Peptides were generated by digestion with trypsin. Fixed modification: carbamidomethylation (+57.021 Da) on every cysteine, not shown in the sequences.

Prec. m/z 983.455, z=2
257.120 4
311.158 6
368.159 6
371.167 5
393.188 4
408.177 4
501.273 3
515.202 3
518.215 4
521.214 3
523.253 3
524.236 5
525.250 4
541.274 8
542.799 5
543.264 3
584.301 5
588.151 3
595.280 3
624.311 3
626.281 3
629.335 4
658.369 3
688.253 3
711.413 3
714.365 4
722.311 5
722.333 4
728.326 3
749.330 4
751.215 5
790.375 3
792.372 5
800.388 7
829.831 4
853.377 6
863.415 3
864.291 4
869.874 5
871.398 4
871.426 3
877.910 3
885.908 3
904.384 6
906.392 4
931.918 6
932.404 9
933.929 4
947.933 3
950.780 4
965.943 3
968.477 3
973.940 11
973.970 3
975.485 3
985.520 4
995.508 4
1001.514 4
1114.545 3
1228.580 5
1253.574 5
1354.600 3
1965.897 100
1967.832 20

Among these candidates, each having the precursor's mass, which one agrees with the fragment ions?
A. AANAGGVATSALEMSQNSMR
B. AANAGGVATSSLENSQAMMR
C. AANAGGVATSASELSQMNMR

A

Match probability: 99%
Fragment assignments: 1965.897 -> prec | 541.274 -> b7 | 800.388 -> b10 | 853.377 -> y7 | 368.159 -> b5-NH3 | 524.236 -> b7-NH3 | 1253.574 -> y11 | 393.188 -> y3 | 257.120 -> b3 | 722.333 -> y6 | 595.280 -> b8-NH3 | 871.426 -> b11 | 1354.600 -> y12 | 523.253 -> b7-H2O | 947.933 -> y19^2